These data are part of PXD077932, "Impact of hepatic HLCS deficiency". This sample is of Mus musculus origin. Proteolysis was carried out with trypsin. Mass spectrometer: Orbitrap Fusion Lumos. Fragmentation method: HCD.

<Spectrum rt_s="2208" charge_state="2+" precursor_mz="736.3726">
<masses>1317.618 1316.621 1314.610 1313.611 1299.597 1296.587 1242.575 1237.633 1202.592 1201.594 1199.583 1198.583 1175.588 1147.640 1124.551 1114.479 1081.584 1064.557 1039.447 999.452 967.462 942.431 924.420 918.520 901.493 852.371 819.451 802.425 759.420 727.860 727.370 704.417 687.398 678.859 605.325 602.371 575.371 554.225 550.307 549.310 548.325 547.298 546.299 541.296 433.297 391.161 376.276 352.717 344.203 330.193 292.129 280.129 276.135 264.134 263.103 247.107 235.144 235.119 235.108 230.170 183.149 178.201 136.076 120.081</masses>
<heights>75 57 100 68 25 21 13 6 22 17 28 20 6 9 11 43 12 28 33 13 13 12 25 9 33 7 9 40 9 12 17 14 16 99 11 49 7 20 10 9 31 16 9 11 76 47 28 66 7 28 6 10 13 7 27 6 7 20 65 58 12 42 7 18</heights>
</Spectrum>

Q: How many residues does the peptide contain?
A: Peptide length = 10 residues.

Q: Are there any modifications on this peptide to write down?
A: Yes; a TMT 6/10/11-plex tag on K10.

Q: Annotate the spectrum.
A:
376.276: y1+ +K(tmt)
433.297: y2+ +G
548.325: y3+ +D
819.451: y5+ +DR
918.520: y6+ +V
1081.584: y7+ +Y
541.296: y7++
605.325: y8++ +Q
678.859: y9++ +F
263.103: b2+ +DF
391.161: b3+ +Q
554.225: b4+ +Y
924.420: b7+ +VDR
1039.447: b8+ +D
687.398: y4-NH3+
802.425: y5-NH3+
901.493: y6-NH3+
1064.557: y7-NH3+
235.108: a2+
727.370: precursor-H2O++
727.860: precursor-NH3++
264.134: internal QY-CO
276.135: internal FQ
292.129: internal QY
120.081: F immonium
136.076: Y immonium
230.170: cleaved tag

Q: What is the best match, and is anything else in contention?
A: DFQYVDRDGK(tmt) (confidence 99%)

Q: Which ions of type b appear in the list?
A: b2, b3, b4, b7 and b8.

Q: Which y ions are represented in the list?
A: y1, y2, y3, y5, y6, y7, y8 and y9.

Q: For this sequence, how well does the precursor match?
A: The theoretical m/z is 736.3726, which gives an error of 0.0 ppm.

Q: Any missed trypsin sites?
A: 1 skipped, after R7.